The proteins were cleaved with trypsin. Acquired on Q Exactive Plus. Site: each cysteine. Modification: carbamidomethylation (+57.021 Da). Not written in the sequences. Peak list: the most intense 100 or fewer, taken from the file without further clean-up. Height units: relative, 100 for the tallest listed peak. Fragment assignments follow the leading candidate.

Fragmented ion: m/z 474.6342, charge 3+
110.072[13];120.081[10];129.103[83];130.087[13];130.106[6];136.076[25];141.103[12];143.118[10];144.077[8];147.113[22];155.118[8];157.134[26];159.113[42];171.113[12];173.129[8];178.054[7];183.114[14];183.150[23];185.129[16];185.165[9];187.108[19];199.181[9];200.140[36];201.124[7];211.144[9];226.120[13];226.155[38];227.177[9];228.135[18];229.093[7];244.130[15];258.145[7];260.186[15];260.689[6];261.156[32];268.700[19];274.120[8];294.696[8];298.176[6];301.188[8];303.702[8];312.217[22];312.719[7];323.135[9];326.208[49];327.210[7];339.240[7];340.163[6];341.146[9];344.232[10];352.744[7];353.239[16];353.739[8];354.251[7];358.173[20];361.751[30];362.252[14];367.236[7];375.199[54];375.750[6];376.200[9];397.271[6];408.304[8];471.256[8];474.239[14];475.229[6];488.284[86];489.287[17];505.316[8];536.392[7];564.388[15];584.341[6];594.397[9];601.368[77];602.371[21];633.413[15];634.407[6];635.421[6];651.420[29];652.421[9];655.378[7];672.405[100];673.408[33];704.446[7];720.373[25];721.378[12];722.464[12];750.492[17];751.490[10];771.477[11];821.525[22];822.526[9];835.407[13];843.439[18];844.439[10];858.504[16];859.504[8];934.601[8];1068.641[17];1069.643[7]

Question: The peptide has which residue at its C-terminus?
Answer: Lysine, symbol K.

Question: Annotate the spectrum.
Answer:
| m/z | ion |
|---|---|
| 672.41 | y6 |
| 488.28 | y4 |
| 129.10 | y1-H2O |
| 601.37 | y5 |
| 375.20 | y3 |
| 159.11 | SV-CO internal |
| 226.16 | b2 |
| 200.14 | LN-CO internal |
| 673.41 | y6 isotope |
| 261.16 | y2 |
| 651.42 | b6 |
| 157.13 | AL-CO internal |
| 183.15 | PI-CO internal |
| 821.53 | b8 |
| 147.11 | y1 |
| 602.37 | y5 isotope |
| 358.17 | y3-NH3 |
| 187.11 | SV internal |
| 228.14 | LN internal |
| 750.49 | b7 |
| 1068.64 | y10 |
| 489.29 | y4 isotope |
| 858.50 | y8 |
| 185.13 | AL internal |
| 564.39 | b5 |
| 244.13 | y2-NH3 |
| 633.41 | b6-H2O |
| 183.11 | IS-H2O internal |
| 130.09 | y1-NH3 |
| 171.11 | VA internal |
| 771.48 | y7 |
| 143.12 | VA-CO internal |
| 751.49 | b7 isotope |
| 199.18 | LL-CO internal |
| 822.53 | b8 isotope |
| 376.20 | y3 isotope |
| 227.18 | LL internal |
| 652.42 | b6 isotope |
| 211.14 | PI internal |
| 471.26 | y4-NH3 |
| 173.13 | IS-CO internal |
| 301.19 | y5++ |
| 859.50 | y8 isotope |
| 229.09 | NN internal |
| 354.25 | b3 |
| 655.38 | y6-NH3 |
| 201.12 | IS internal |
| 536.39 | a5 |
| 258.15 | SVA internal |
| 1069.64 | y10 isotope |
| 367.24 | b7-NH3++ |
| 339.24 | KPI internal |
| 298.18 | PIS internal |
| 375.75 | b7++ |
| 584.34 | y5-NH3 |
| 130.11 | y1-H2O isotope |

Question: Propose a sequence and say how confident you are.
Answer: KPKPISVALLNNK
ID confidence: 0.99
Could also be: none close